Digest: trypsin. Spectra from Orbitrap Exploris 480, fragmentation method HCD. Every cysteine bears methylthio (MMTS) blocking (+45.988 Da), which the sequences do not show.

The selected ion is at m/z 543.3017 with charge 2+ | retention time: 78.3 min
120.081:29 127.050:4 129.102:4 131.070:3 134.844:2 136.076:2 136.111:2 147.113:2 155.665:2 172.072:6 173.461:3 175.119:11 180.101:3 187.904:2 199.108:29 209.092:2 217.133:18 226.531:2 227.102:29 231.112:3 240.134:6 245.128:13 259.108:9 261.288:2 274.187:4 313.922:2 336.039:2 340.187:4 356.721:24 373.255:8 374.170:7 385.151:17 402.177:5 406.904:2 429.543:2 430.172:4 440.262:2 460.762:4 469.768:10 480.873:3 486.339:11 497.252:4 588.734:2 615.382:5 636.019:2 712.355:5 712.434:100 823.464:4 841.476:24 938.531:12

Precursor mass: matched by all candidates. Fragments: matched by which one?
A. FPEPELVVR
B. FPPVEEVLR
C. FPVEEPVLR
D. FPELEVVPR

FPEPELVVR, listed as A. Compare the matched b and y ions: 12 for A, 5 for B, 5 for C and 8 for D.

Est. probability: 0.99
Identified fragments: {"y6": 712.434, "internal PE": 227.102, "immonium F": 120.081, "internal PE-CO": 199.108, "y7": 841.476, "y6++": 356.721, "a2": 217.133, "b2": 245.128, "y8": 938.531, "y4": 486.339, "y1": 175.119, "y8++": 469.768, "y3": 373.255, "b3": 374.170, "y5": 615.382, "y7-H2O": 823.464, "y2": 274.187, "y8-H2O++": 460.762, "internal PEL": 340.187, "internal PE-H2O": 209.092}